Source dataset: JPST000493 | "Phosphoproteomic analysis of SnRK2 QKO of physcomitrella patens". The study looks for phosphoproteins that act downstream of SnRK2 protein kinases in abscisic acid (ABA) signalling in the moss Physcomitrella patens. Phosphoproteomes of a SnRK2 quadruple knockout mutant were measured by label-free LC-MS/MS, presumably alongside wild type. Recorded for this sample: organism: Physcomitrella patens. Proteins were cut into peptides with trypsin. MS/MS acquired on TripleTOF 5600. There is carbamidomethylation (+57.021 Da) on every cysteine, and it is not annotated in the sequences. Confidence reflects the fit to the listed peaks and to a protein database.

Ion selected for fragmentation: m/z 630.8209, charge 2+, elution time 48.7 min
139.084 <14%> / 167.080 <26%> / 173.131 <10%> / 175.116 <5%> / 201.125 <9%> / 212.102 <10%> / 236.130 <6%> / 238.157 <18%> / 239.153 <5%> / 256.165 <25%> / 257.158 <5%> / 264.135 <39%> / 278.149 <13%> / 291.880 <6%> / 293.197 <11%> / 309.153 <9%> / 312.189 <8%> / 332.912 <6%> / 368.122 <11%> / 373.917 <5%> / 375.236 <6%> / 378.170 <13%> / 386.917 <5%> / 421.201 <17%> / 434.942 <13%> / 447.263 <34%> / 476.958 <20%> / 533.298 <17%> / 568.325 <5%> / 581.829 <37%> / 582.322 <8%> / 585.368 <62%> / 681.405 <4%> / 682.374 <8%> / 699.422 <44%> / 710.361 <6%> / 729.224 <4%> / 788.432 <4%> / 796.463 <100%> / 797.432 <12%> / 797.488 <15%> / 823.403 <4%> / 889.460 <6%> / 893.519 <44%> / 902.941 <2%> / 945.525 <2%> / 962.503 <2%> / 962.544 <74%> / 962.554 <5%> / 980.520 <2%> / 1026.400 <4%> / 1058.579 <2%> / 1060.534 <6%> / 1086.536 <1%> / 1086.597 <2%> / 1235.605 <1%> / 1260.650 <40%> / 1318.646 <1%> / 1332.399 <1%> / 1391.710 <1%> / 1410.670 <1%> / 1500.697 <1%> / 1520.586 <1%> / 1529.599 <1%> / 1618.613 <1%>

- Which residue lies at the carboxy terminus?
  R = arginine.

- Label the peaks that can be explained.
  y1 (175.116), y3 (375.236), y5 (585.368), y6 (699.422), y7 (796.463), y8 (893.519), y8(2+) (447.263), y9 (1060.534), b2 (201.125), b3 (368.122), b10 (1086.536), y2-NH3 (257.158), y6-H2O (681.405), y9-H3PO4 (962.544), b8-H3PO4 (788.432), a2 (173.131), prec-H3PO4(2+) (581.829), internal PN (212.102)

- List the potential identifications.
  SLS[+79.9663]PPNPLTVR (prob. 99%)

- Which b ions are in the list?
  b2, b3 and b10.